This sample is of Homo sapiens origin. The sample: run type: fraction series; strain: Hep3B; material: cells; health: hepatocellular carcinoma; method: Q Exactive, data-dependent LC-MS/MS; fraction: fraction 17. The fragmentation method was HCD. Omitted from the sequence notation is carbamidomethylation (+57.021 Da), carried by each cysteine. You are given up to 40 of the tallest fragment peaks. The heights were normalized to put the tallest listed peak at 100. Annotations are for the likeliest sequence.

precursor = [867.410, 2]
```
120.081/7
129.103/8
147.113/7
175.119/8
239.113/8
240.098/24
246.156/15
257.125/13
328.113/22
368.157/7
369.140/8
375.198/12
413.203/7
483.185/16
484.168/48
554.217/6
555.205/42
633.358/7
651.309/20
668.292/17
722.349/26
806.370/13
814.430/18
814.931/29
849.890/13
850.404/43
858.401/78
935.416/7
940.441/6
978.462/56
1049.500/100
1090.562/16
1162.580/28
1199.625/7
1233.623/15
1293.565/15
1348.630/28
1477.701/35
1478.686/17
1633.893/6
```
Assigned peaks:
175.119	y1 +R
246.156	y2 +A
375.198	y3 +E
651.309	y5 +FE
722.349	y6 +A
850.404	y7 +Q
978.462	y8 +Q
1049.500	y9 +A
1162.580	y10 +L
1233.623	y11 +A
1477.701	y13 +ED
257.125	b2 +QQ
239.113	b2-H2O
240.098	b2-NH3
368.157	b3-H2O
369.140	b3-NH3
483.185	b4-H2O
484.168	b4-NH3
554.217	b5-H2O
555.205	b5-NH3
668.292	b6-NH3
858.401	prec-H2O^2
120.081	immonium F
Candidates:
#1 QQEDALAQQAFEEAR (prob. 99%)
Chemical formula: C72H112N22O28 | Intensity explained: 74% | Bond coverage: 11 of 14 | Protein's organism: Homo sapiens